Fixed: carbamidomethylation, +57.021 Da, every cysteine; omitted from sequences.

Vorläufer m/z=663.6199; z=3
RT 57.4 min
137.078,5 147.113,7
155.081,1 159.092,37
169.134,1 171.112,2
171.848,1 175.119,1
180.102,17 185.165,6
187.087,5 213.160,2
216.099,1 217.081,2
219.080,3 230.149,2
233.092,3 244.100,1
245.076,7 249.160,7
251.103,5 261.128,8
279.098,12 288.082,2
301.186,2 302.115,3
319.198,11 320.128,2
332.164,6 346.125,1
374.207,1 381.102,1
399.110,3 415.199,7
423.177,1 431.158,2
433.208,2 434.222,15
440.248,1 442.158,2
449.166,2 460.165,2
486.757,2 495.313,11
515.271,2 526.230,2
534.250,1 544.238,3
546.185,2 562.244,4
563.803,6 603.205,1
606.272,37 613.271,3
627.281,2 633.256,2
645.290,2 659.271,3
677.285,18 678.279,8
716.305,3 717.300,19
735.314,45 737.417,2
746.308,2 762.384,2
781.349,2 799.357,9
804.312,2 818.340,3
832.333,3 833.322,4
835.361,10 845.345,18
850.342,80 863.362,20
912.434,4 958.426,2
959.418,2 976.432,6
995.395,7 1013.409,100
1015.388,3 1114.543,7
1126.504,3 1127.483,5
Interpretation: LM(ox)ATEDWLYDEGDDATK
Conf.: 99%
Share of listed intensity explained: 78%
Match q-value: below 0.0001
Protein's organism: Sordaria macrospora
Identified fragments: 147.113 [y1]; 319.198 [y3]; 434.222 [y4]; 606.272 [y6]; 735.314 [y7]; 850.342 [y8]; 1013.409 [y9]; 1126.504 [y10]; 261.128 [b2]; 332.164 [b3]; 433.208 [b4]; 562.244 [b5]; 677.285 [b6]; 863.362 [b7]; 976.432 [b8]; 230.149 [y2-H2O]; 301.186 [y3-H2O]; 717.300 [y7-H2O]; 832.333 [y8-H2O]; 833.322 [y8-NH3]; 995.395 [y9-H2O]; 415.199 [b4-H2O]; 544.238 [b5-H2O]; 659.271 [b6-H2O]; 799.357 [b7-CH4SO]; 845.345 [b7-H2O]; 958.426 [b8-H2O]; 835.361 [a7]; 217.081 [ED-CO internal]; 219.080 [M(ox)A internal]; 245.076 [ED internal]; 251.103 [YD-CO internal]; 279.098 [YD internal]; 288.082 [GDD internal]; 302.115 [DW internal]; 320.128 [M(ox)AT internal]; 346.125 [TED internal]; 431.158 [EDW internal]; 159.092 [W immonium]

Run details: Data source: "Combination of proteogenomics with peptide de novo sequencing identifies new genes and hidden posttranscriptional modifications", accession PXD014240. Sample source (organism): Sordaria macrospora. Experimental condition: strain: R19027 (wild type); genotype: wild type; genome: PRJNA391581; material: mycelium; time: 7 days; medium: BMM liquid medium; method: trypsin digestion, pH 8. Enzyme: trypsin.